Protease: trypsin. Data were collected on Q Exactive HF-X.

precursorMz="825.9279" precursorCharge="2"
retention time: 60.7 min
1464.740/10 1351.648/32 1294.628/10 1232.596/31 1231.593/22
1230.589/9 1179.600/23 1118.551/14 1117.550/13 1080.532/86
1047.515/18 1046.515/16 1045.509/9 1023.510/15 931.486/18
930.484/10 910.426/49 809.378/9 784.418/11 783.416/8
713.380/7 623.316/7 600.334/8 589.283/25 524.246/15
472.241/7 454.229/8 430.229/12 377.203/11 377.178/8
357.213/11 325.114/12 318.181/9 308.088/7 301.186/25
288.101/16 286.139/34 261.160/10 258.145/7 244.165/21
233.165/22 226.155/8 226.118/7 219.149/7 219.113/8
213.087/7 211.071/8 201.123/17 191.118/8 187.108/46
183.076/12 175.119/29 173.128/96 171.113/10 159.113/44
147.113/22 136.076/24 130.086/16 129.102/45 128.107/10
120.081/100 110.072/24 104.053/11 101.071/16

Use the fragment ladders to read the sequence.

The precursor ion (m/z 825.9279, charge 2+) has a neutral mass of 1649.841 Da.

Series: y; read from: C-terminus; start: water plus a proton (19.018):
y1 175.119: +156.101 = R
y3 377.178: +202.059 = tentatively A + M, or D + S, order unknown
y4 524.246: +147.068 = F
y5 623.316: +99.070 = V
y6 809.378: +186.062 = E(+57.02)
y7 910.426: +101.048 = T
y8 1023.510: +113.084 = L/I
y9 1080.532: +57.022 = G
y10 1179.600: +99.068 = V
y11 1294.628: +115.028 = D
y12 1351.648: +57.020 = G
y13 1464.740: +113.092 = L/I
Spacing between the final y ion and MH+: 186.11 = tentatively S + V, order unknown

The b ions, taken from the N-terminus, build up from a proton (1.007):
b2 187.108: +186.101 = tentatively S + V, order unknown
b4 357.213: +170.105 = tentatively A + V, or G + L/I, order unknown
b5 472.241: +115.028 = D

Sequence with mass gaps: [186.101]LGDVGLTE(cam)VF[202.059]R. Read L as L or I.

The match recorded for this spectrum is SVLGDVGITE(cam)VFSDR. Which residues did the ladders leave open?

- SV: calculated 186.100, observed 186.101
- SD: calculated 202.059, observed 202.059
The whole peptide comes to 1649.826 Da, against 1649.841 measured.

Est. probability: 90%
Fragment assignments:
120.081: imm F
159.113: a2
171.113: LG internal
175.119: y1
187.108: b2
258.145: E(cam)V-CO internal
286.139: E(cam)V internal
357.213: b4
377.178: y3
454.229: b5-H2O
472.241: b5
524.246: y4
623.316: y5
809.378: y6
910.426: y7
1023.510: y8
1080.532: y9
1179.600: y10
1294.628: y11
1351.648: y12
1464.740: y13